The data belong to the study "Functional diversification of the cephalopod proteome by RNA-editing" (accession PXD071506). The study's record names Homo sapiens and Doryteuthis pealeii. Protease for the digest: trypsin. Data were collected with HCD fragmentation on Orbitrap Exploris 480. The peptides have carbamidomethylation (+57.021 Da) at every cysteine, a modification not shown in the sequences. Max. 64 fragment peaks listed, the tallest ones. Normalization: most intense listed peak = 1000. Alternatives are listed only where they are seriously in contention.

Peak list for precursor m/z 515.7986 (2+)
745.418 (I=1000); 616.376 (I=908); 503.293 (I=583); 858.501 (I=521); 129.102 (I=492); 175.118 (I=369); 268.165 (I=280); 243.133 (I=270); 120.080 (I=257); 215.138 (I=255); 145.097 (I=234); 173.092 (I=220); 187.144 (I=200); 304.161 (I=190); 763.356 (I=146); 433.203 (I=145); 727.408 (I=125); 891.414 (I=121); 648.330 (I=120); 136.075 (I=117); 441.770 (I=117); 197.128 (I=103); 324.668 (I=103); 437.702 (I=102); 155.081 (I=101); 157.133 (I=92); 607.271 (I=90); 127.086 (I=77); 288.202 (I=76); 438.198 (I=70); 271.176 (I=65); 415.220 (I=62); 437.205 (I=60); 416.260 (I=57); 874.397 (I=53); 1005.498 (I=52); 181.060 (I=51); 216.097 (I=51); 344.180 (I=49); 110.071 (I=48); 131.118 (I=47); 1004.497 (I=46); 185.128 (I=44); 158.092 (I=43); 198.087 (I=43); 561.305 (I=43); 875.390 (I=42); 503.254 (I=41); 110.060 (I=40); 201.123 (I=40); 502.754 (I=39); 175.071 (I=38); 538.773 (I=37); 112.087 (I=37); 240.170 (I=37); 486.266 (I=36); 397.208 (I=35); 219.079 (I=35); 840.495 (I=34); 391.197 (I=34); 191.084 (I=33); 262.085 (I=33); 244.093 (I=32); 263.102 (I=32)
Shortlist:
1) ATLEISQIR 99%
PTMs: none
Monoisotopic mass: 1029.5819 Da
Precursor mass error: +0.8 ppm
Backbone bonds with an ion: 7 of 8
Order not shown by the fragments: A1-T2
Labelled peaks:
112.087: R-NH3 immonium
145.097: a2
155.081: b2-H2O
158.092: y1-NH3
173.092: b2
175.118: y1
187.144: internal TL-CO
197.128: internal TL-H2O
198.087: internal SQ-H2O
201.123: internal IS
215.138: internal TL
216.097: internal SQ
243.133: internal LE
268.165: b3-H2O
271.176: y2-NH3
288.202: y2
344.180: internal TLE
397.208: b4-H2O
415.220: b4
416.260: y3
486.266: y4-NH3
503.293: y4
616.376: y5
727.408: y6-H2O
745.418: y6
840.495: y7-H2O
858.501: y7